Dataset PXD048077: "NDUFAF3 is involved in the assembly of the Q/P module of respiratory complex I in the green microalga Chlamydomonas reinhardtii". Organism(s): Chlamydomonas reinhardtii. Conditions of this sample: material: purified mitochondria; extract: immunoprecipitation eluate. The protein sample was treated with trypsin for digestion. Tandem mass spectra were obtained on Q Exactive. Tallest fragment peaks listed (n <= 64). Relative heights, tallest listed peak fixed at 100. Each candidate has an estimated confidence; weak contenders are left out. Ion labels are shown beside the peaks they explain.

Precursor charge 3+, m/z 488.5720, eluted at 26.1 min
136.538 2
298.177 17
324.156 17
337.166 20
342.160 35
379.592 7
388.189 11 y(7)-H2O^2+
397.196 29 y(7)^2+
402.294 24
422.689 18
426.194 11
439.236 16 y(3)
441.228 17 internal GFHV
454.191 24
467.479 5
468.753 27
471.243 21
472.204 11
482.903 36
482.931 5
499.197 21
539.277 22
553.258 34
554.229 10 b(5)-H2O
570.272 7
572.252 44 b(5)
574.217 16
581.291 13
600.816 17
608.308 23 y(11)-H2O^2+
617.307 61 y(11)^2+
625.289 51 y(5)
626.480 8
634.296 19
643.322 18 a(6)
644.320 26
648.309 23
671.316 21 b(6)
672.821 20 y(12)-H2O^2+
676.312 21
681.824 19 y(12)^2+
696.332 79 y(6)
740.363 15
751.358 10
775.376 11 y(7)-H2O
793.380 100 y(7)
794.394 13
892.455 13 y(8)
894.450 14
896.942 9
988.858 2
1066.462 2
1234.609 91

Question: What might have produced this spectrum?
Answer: {"TEGFHVPAGETYR": "secure"}

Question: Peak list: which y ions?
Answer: y3, y5, y6, y7, y8, y11 and y12.

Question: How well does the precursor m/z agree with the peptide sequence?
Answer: Expected m/z 488.5686; deviation +6.9 ppm.

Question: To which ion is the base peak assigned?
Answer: The ion y(7) accounts for m/z 793.380: the last 7 residues (PAGETYR), charge 1+.